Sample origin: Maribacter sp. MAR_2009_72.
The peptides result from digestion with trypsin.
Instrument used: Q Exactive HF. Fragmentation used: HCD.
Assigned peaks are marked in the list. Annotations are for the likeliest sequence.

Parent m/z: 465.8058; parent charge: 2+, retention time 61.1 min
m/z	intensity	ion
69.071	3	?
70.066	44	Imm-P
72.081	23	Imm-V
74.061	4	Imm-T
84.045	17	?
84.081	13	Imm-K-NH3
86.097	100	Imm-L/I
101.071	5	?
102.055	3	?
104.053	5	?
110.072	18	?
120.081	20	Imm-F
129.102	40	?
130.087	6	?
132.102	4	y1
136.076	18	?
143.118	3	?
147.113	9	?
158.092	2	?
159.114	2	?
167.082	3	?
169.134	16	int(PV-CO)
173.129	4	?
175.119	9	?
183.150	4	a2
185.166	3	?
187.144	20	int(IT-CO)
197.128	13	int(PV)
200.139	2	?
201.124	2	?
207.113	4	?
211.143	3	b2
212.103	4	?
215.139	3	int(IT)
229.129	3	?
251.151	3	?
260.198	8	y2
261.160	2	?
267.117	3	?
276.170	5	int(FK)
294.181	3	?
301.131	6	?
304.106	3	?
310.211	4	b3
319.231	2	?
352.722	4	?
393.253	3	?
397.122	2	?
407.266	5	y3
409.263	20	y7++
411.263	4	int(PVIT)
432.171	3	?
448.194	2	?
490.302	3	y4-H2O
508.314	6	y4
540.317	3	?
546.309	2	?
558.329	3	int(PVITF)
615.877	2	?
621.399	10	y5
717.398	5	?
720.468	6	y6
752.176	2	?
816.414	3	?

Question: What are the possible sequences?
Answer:
  IPVITFKI: 0.95

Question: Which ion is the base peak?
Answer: Ion: Imm-L/I. m/z: 86.097. Corresponds to the immonium ion of leucine or isoleucine.

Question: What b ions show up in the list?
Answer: b2 and b3.

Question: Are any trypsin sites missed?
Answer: 1, C-terminal to K7.

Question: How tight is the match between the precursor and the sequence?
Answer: The error is +2.2 ppm relative to the theoretical m/z of 465.8048.